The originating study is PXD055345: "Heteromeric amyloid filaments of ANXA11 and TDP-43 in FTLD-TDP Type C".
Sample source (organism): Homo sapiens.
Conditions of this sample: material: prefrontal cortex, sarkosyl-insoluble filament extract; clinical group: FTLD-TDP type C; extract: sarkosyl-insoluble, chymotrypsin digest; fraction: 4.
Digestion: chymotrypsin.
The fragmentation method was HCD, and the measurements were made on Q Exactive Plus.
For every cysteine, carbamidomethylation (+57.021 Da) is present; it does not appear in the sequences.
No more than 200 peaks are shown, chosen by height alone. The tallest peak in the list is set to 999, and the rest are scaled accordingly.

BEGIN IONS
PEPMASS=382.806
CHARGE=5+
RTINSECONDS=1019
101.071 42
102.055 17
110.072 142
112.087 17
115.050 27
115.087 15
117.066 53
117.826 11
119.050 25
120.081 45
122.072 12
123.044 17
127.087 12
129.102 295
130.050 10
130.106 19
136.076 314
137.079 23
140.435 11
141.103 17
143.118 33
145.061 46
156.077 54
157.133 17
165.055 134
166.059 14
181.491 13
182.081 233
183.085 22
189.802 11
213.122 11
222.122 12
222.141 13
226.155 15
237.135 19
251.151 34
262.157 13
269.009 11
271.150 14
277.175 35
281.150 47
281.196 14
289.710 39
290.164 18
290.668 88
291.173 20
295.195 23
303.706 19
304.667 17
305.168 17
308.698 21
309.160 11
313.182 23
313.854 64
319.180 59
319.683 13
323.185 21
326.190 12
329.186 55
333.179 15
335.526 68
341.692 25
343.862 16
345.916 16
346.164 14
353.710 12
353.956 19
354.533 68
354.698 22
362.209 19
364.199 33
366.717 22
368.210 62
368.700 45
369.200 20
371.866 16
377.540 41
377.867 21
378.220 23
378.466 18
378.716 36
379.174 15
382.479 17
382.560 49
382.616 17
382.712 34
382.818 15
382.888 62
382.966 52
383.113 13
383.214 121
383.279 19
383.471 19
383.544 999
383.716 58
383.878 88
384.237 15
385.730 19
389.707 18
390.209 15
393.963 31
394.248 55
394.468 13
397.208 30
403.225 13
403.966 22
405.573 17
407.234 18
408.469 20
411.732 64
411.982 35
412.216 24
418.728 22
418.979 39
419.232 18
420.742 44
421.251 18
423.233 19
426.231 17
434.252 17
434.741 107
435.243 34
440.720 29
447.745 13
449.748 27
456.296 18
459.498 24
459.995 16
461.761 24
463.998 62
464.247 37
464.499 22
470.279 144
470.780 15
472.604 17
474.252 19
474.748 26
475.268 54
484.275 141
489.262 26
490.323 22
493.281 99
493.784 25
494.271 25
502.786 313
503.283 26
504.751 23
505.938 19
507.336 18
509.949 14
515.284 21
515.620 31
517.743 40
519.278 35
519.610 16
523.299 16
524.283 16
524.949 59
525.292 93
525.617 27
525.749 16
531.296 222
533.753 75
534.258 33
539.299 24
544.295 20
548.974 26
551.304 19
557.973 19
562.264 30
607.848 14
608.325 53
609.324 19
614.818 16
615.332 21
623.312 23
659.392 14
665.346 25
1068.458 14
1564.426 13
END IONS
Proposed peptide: GGGRISHQSQDKKIHVY [almost certain]
Explained intensity: 18%; Bond coverage: 10 of 16; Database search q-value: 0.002; From protein: 14 kDa phosphohistidine phosphatase (PHPT1, Q9NRX4); Species: Homo sapiens; Precursor neutral mass: 1908.994 Da; Order not fixed by the main ion series: G3-H7, I14-H15
Peak labels: 182.081: y1; 281.150: y2; 531.296: y4; 659.392: y5; 394.248: y6^2; 115.050: b2; 665.346: b7; 333.179: b7^2; 397.208: b8^2; 440.720: b9^2; 504.751: b10^2; 562.264: b11^2; 385.730: y6-NH3^2; 614.818: y10-NH3^2; 156.077: b4-NH3^2; 271.150: int(GGR); 384.237: int(GGRI); 101.071: immonium Q; 110.072: immonium H; 112.087: immonium R-NH3; 136.076: immonium Y; 137.079: immonium Y M+1; 183.085: y1 M+1